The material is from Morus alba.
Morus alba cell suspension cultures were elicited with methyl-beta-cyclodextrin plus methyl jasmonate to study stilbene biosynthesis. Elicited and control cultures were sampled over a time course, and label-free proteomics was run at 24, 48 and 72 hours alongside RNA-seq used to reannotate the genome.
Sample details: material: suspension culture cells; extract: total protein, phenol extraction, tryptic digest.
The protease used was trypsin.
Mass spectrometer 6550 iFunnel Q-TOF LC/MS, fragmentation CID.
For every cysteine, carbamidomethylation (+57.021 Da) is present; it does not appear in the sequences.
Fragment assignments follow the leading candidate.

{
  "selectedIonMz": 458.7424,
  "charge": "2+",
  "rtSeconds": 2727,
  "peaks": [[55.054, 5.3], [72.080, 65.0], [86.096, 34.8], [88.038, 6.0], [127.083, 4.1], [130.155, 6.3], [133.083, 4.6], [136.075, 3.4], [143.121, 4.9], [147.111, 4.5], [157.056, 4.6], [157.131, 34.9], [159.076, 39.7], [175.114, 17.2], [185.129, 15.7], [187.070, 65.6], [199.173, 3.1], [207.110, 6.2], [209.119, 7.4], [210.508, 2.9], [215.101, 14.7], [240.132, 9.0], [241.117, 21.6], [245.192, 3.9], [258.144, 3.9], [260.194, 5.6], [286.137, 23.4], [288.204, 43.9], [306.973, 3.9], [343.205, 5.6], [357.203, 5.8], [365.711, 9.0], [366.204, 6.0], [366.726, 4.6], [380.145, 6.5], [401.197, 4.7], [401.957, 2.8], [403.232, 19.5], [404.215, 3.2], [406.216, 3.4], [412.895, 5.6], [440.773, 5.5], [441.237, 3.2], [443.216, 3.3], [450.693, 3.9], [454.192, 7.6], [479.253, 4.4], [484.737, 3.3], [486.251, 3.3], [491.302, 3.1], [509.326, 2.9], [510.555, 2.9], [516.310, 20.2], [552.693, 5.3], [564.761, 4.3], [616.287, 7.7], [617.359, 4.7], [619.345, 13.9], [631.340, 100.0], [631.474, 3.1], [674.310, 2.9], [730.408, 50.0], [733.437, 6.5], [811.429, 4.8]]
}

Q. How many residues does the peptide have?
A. The peptide has 8 residues.

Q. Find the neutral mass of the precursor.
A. Mass (neutral) 915.470 Da, computed as (m/z − 1.00728) × 2.

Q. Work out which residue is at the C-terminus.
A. Arginine (R)

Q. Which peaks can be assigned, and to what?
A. y2 +IR 288.204, y3 +D 403.232, y4 +L 516.310, y5 +D 631.340, y6 +V 730.408, y6²⁺ 365.711, b2 +DA 187.070, b3 +V 286.137, a1 88.038, a2 159.076, a3 258.144, VD internal 215.101, VDLD internal 443.216, immonium V 72.080, immonium L/I 86.096

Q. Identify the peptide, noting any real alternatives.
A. DAVDLDIR (prob. 0.99)